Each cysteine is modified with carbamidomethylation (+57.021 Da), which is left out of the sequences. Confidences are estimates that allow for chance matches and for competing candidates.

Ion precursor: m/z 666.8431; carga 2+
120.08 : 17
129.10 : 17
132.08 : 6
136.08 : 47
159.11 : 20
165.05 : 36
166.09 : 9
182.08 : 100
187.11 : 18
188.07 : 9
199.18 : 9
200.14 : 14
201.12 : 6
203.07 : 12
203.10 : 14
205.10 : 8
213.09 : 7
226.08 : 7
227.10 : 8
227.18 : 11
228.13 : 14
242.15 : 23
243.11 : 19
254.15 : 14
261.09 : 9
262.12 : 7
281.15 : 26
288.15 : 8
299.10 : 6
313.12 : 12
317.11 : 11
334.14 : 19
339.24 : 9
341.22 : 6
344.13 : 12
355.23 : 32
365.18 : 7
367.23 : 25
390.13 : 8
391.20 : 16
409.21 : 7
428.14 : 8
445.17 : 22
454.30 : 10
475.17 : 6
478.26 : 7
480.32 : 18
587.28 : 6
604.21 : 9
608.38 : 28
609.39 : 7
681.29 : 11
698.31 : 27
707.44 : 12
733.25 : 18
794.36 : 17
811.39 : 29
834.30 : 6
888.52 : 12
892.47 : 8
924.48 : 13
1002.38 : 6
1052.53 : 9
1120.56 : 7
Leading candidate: SDNQPGVLIQVY (almost certain, 99%)
Modified residues: none; Calculated monoisotopic mass: 1331.6721 Da; Intensity explained: 53%; Bonds covered: 8 of 11; Measured neutral mass: 1331.672 Da; Order not fixed by the main ion series: S1-D2, P5-V7
Fragment assignments: 182.08 y1; 281.15 y2; 409.21 y3; 888.52 y8; 203.07 b2; 317.11 b3; 445.17 b4; 698.31 b7; 811.39 b8; 924.48 b9; 1052.53 b10; 391.20 y3-H2O; 299.10 b3-H2O; 428.14 b4-NH3; 681.29 b7-NH3; 794.36 b8-NH3; 254.15 PGV internal; 341.22 IQV internal; 355.23 LIQ internal; 367.23 PGVL internal; 454.30 VLIQ internal; 480.32 PGVLI internal; 608.38 PGVLIQ internal; 136.08 immonium Y

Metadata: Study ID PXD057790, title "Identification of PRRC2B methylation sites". Sample source (organism): Homo sapiens. Recorded for this sample: strain: HEK 293T; extract: chymotrypsin digest. Digest: chymotrypsin. Note that the data were acquired on Q Exactive with HCD fragmentation.